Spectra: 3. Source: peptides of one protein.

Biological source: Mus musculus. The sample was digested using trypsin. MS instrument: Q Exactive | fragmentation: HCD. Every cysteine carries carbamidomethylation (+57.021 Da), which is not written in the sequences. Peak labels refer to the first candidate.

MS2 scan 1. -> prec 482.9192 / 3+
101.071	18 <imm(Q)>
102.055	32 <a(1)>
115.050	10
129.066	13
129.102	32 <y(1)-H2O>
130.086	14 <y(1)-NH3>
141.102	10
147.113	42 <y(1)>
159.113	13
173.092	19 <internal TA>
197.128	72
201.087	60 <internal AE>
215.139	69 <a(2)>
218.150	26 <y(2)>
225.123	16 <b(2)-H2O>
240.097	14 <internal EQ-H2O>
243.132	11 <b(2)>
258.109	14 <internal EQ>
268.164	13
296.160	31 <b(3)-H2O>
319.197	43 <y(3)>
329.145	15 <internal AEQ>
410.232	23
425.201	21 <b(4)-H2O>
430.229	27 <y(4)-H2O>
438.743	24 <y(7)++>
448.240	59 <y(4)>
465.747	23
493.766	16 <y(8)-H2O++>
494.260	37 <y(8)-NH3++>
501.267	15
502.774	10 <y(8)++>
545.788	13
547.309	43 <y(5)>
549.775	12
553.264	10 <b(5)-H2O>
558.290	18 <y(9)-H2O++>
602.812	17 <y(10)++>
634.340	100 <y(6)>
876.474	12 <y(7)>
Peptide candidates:
  ELAEQK[+114.0429]SVETAK (0.99)

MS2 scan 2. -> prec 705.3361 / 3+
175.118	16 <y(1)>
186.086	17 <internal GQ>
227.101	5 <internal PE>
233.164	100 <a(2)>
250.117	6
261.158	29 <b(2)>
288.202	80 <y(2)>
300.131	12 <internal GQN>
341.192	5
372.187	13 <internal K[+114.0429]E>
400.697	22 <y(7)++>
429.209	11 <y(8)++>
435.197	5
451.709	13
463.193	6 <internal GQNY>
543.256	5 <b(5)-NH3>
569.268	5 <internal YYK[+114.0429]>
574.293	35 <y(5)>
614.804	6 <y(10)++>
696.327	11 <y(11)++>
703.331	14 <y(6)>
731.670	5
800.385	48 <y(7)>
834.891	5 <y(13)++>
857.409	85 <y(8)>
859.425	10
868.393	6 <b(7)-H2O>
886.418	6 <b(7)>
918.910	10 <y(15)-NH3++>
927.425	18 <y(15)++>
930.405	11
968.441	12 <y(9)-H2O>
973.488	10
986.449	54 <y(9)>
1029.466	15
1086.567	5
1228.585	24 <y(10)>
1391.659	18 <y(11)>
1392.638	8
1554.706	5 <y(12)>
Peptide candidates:
  FLGQNYYK[+114.0429]EGPEGNDIR (0.99)

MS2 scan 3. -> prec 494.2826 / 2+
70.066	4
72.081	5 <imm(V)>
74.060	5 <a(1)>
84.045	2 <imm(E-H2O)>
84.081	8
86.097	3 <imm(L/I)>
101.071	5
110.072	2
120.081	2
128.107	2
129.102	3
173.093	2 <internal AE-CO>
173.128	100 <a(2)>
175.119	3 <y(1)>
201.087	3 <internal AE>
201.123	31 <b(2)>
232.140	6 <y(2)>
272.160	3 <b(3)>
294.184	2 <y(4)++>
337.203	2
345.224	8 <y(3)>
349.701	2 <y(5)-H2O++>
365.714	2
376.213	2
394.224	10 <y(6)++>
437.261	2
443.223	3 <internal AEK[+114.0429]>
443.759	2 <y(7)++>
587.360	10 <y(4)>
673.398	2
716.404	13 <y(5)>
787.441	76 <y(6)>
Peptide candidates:
  TVAEK[+114.0429]LGR (0.99)

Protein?
AMP deaminase 3 (Ampd3, O08739).

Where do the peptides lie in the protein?
ELAEQKSVETAK (62-73), TVAEKLGR (343-350), FLGQNYYKEGPEGNDIR (713-729).

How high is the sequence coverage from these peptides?
37 of 766 residues; coverage 5%.